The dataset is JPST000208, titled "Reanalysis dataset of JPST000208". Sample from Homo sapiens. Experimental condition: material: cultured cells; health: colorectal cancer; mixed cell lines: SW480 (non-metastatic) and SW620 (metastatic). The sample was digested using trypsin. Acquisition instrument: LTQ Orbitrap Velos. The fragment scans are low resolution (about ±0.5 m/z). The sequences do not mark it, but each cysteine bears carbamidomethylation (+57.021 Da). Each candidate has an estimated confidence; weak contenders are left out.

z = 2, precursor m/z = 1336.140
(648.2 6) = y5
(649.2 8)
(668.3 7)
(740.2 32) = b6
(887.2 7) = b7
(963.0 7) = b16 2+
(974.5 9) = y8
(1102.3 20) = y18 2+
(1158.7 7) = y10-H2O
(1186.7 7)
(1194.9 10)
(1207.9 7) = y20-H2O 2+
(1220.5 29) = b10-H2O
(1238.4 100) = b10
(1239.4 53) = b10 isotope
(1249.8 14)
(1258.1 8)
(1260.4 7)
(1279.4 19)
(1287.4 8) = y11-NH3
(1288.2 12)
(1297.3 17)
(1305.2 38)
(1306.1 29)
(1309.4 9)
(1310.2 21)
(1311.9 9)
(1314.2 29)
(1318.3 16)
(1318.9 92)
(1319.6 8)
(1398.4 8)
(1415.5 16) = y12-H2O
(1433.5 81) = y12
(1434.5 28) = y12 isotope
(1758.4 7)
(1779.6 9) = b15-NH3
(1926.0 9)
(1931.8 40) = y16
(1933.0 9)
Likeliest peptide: HTTERDFHVDEQTTVKVPMMNR
Confidence in the match: 90%
Monoisotopic mass: 2670.2643 Da
Intensity explained: 54%
Order taken from the database: H1-E4, R5-D6, H8-D10, E11-T14, V15-K16, P18-R22